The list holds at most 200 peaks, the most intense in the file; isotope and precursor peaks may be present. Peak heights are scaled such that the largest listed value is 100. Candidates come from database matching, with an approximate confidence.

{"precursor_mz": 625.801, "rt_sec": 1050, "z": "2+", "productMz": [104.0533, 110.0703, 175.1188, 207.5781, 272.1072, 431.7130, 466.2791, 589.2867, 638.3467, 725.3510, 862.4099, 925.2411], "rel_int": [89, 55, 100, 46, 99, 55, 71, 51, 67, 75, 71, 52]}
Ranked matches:
1. ASMVHSGDYKR (90%)
PTMs: none
Molecular formula: C52H83N17O17S
Explained intensity: 74%
Backbone bonds with an ion: 4 of 10
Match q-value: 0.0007
Protein match: Large ribosomal subunit protein bL35 (rpmI, P66278)
Location: 47-57
Taxon: Streptococcus pneumoniae
Observed mass: 1249.587 Da
Stretches of unproven order: A1-V4, S6-D8, Y9-K10
Fragment assignments: 104.0533 is imm. M, 110.0703 is imm. H, 175.1188 is y1, 272.1072 is b3-H2O, 431.7130 is y7++, 466.2791 is y3, 725.3510 is y6, 862.4099 is y7

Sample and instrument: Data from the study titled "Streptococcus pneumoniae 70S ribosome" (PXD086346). The sample material stems from Streptococcus pneumoniae TIGR4. The study checks for ribosomal protein bL27 and its N-terminal processing in purified 70S ribosomes of Streptococcus pneumoniae. Ribosomes from wild-type TIGR4 are compared with those from a TIGR4 mutant lacking the Prp protease, one run each. Conditions of this sample: strain: TIGR4; material: purified 70S ribosome; genotype: wild type; extract: in-gel trypsin digest, three gel slices. Proteolysis was carried out with trypsin. Run on Q Exactive HF.